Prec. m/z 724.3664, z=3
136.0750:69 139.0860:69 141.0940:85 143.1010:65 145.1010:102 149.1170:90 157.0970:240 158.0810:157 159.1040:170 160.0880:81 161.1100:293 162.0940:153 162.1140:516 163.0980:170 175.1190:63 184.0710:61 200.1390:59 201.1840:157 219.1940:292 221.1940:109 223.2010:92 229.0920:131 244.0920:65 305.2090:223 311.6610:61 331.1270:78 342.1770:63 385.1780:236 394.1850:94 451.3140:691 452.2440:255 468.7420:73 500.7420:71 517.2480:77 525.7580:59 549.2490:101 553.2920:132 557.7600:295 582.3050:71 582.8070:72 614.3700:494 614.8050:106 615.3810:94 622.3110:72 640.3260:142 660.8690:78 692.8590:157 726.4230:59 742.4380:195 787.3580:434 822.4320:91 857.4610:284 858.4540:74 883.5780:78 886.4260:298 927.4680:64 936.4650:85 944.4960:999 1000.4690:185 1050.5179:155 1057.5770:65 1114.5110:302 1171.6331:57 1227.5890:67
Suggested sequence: [+304.2054]-M[+15.9949]TSM[+15.9949]VNNISDQYK[+304.2054]
Conf.: 99%
Chemical formula: C77[13C]14H151N23[15N]2O31S2
Monoisotopic mass: 2170.0860 Da
Precursor mass error: -4.0 ppm
Explained intensity: 55%
Bond coverage: 12 of 12
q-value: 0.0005
From protein: Uncharacterized protein (PTTT1_LOCUS40695, A0A8J9XAH5)
Position in protein: 1-13
Taxon: Phaeodactylum tricornutum
Ion assignments:
944.4960: y5
451.3140: y1
614.3700: y2
787.3580: b4
1114.5110: b7
886.4260: b5
857.4610: y4
452.2440: b1
305.2090: cleaved tag
742.4380: y3
1000.4690: b6
692.8590: y9^2+
1050.5179: b7-CH4SO
640.3260: b3
553.2920: b2
229.0920: int. NN
822.4320: b5-CH4SO
936.4650: b6-CH4SO
622.3110: b3-H2O
136.0750: imm Y
1227.5890: b8
244.0920: int. DQ
1057.5770: y6
927.4680: y5-NH3
342.1770: int. NNI
1171.6331: y7

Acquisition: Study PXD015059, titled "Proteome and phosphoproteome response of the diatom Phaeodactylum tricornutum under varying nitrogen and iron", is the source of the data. The origin of the sample is Phaeodactylum tricornutum. Experimental condition: material: cells. Cleaved with trypsin. Spectrometer: LTQ Orbitrap Velos.